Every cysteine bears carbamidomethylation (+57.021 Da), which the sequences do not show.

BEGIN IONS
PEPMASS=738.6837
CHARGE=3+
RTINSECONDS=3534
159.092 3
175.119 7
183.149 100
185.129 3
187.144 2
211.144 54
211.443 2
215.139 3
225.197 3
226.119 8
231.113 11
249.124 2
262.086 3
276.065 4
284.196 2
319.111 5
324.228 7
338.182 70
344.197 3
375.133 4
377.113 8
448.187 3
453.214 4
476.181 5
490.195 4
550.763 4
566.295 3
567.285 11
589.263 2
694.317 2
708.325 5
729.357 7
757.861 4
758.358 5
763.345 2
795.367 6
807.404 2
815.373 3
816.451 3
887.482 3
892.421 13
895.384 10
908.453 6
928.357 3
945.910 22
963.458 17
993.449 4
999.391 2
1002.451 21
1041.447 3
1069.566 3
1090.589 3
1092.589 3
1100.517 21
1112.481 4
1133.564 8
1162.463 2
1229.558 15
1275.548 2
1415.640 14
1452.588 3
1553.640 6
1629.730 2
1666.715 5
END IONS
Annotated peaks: 159.092: W immonium; 175.119: y1+; 183.149: a2+; 187.144: int. LT-CO; 211.144: b2+; 215.139: int. LT; 262.086: int. TC; 276.065: int. CD; 324.228: b3+; 338.182: y2+; 375.133: int. CDV; 377.113: int. TCD; 453.214: y3+; 476.181: int. TCDV; 490.195: int. LTCD; 550.763: y8++; 566.295: y4+; 708.325: y10++; 729.357: y5+; 757.861: y11++; 758.358: y11++ isotope; 815.373: y12++; 892.421: y6+; 895.384: y13++; 945.910: y14++; 963.458: y7+; 993.449: y15-H2O++; 1002.451: y15++; 1100.517: y8+; 1229.558: y9+; 1415.640: y10+; 1629.730: y12+
Shortlist:
#1 PLLTCDVWEHAYYIDYR (prob. 85%)
#2 another sequence or form (prob. 15%)
Modified residues: only the fixed ones | Chemical formula: C103H144N24O29S | Calculated mass: 2213.0252 Da | Share of listed intensity explained: 78% | Bonds covered: 15 of 16 | Observed mass: 2213.029 Da | Order not fixed by the main ion series: P1-L2

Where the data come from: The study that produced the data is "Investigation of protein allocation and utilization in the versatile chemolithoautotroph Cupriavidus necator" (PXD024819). The sample analysed here came from Cupriavidus necator H16. Recorded for this sample: strain: H16 (DSM 428); genome: GCA_000009285.2; material: whole cells; setting: chemostat steady state; medium: minimal medium, ammonium limitation (fructose carbon source); dilution rate: 0.25 per hour. The proteins were cleaved with trypsin. For these measurements the instrument was Q Exactive HF and fragmentation was done by HCD.